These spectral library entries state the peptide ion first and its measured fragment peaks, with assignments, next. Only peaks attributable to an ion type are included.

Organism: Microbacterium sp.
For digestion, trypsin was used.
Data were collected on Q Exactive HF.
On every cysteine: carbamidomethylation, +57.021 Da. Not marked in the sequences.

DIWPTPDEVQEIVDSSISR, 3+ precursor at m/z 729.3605
159.092	100	Imm-W
175.119	11	y1
201.124	23	a2
229.119	11	b2
549.299	23	y5
664.329	25	y6
763.395	35	y7
876.484	7	y8
1005.522	6	y9
1133.569	7	y10
1573.769	7	y14
Probability correct: 0.99